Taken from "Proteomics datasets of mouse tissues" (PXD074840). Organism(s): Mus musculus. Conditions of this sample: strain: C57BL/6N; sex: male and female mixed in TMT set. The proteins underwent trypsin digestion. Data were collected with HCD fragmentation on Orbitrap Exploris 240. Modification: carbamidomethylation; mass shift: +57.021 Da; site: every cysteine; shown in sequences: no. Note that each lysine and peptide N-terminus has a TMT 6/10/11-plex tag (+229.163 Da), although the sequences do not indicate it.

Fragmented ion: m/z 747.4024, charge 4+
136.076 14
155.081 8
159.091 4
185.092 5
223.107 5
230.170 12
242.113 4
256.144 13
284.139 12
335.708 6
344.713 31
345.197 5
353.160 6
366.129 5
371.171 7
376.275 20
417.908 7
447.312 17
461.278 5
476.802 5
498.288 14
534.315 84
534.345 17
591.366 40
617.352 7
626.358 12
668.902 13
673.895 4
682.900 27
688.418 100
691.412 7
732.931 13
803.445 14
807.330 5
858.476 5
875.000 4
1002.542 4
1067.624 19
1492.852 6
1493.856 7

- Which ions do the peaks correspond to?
  - y1 +K, 376.275
- y2 +A, 447.312
- y3 +S, 534.345
- y4 +G, 591.366
- y5 +P, 688.418
- y5++, 344.713
- y6 +D, 803.445
- b1 +D, 345.197
- b4++ +IKH, 476.802
- b5 +D, 1067.624
- b5++, 534.315
- b7++ +PS, 626.358
- b7+++, 417.908
- b8++ +L, 682.900
- b9 +Q, 1492.852
- b9+++, 498.288
- y5-H2O++, 335.708
- b7-H2O++, 617.352
- b8-H2O++, 673.895
- b14-NH3++, 1002.542
- int. PG, 155.081
- int. PS, 185.092
- int. PGS, 242.113
- int. PW-CO, 256.144
- int. PW, 284.139
- int. PWS-H2O, 353.160
- int. SYD, 366.129
- int. PWS, 371.171
- immonium Y, 136.076
- immonium W, 159.091
- intact tag, 230.170
- b9 13C, 1493.856

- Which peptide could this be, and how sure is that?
  1. DIKHDPSLQPWSASYDPGSAK: 0.99

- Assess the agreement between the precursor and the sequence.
  Error in ppm: 0.0 (calculated m/z 747.4024).

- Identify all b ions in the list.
  b1, b4, b5, b7, b8 and b9.

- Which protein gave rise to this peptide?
  Carbonic anhydrase 3 (Ca3, P16015), residues 37 to 57.

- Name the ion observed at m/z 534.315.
  The peak at m/z 534.315 belongs to b5++, i.e. the first 5 residues (DIKHD), charge 2+.